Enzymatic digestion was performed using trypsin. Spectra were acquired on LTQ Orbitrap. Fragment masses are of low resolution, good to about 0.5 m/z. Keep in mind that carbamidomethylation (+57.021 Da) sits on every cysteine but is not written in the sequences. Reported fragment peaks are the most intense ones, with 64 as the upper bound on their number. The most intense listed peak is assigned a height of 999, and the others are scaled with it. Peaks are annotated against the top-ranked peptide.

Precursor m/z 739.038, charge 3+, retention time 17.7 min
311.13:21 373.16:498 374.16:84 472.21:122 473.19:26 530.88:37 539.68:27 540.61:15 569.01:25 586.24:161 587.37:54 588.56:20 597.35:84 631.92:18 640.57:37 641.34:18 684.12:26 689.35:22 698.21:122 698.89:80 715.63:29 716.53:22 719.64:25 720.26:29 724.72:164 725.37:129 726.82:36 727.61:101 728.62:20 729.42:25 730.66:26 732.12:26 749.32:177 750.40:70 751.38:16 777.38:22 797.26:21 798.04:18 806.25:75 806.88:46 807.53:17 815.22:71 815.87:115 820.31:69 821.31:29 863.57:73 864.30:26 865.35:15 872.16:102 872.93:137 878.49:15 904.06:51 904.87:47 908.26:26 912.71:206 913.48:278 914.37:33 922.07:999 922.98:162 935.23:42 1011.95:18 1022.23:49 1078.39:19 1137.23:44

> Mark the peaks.
  373.16 y3 +PTR
  472.21 y4 +V
  586.24 y5 +N
  749.32 y6 +Y
  820.31 y7 +A
  777.38 b7
  878.49 b8 +T
  539.68 b10++ +SI
  597.35 b11++ +D
  698.21 b13++ +SD
  815.87 b15++ +AY
  872.16 b16++ +N
  922.07 b17++ +V
  724.72 b14-H2O++
  374.16 y3 M+1
  473.19 y4 M+1
  587.37 y5 M+1
  750.40 y6 M+1
  821.31 y7 M+1

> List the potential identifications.
VGLEHLQTSIDSDAYNVPTR
Match confidence: 99%

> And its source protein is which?
TonB-dependent receptor (DEE74_06625, A0AAW4Q3Z3, Ralstonia pickettii), residues 349 to 368; the same sequence is also encoded elsewhere (other genes: 2).

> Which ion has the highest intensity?
m/z 922.07: b17++, the first 17 residues (VGLEHLQTSIDSDAYNV), charge 2+.